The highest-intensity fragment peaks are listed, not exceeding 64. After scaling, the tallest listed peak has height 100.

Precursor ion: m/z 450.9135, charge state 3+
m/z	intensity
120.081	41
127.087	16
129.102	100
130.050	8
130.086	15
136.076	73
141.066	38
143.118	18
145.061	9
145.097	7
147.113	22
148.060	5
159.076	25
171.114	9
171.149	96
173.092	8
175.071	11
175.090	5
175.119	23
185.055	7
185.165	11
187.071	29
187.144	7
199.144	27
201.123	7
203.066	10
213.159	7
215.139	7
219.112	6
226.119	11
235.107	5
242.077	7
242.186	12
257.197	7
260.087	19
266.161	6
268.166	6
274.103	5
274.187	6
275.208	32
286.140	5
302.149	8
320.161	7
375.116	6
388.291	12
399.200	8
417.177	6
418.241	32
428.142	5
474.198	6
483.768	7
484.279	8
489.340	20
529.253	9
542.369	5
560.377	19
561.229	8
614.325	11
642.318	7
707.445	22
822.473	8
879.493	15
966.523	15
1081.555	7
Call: VVADSGDFATIKK - confident, 99%
Theoretical neutral mass: 1349.7191 Da
Precursor error: -0.3 ppm
Share of listed intensity explained: 53%
Backbone bonds with an ion: 11 of 12
Neutral mass: 1349.719 Da
Peptide ends: one end was not made by the enzyme
Order not fixed by the main ion series: none
Labelled peaks: y1-H2O 129.102; a2 171.149; imm(F) 120.081; y2 275.208; b2 199.144; y6 707.445; y1 147.113; y4 489.340; internal DSG 260.087; y5 560.377; y9 966.523; y8 879.493; y1-NH3 130.086; a3 242.186; y3 388.291; internal FAT-H2O 302.149; y7 822.473; internal DSG-H2O 242.077; y2-H2O 257.197; y10 1081.555; y9^2 483.768; internal FAT 320.161; internal DSGD 375.116; y5-H2O 542.369; internal VAD 286.140; internal ADS 274.103

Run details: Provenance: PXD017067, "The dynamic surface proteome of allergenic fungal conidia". Conditions of this sample: organism: Alternaria alternata; material: resting conidia. Protease: trypsin. The mass spectrometer was Q Exactive.